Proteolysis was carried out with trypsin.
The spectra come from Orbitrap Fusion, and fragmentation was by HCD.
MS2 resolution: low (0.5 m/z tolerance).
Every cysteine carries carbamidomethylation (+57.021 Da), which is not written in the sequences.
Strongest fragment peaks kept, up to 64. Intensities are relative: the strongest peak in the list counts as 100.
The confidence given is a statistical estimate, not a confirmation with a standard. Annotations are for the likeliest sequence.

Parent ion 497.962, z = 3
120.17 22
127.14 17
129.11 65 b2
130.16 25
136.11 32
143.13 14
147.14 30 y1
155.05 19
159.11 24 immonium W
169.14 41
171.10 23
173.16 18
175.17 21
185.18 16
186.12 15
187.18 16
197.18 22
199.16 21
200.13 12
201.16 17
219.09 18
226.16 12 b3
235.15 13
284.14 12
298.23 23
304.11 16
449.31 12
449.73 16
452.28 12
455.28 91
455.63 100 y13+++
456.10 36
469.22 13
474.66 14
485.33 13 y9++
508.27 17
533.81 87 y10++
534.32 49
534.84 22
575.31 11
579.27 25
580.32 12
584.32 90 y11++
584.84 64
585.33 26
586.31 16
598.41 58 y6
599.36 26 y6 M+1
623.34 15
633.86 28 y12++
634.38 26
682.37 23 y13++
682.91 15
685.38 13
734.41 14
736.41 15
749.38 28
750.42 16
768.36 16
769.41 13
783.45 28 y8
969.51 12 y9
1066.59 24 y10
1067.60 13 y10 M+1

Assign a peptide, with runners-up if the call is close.
AGPVTPWGKPALGLK - very high

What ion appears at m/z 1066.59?
Peak at m/z 1066.59, assigned y10: the last 10 residues (PWGKPALGLK), charge 1+.

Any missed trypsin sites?
None.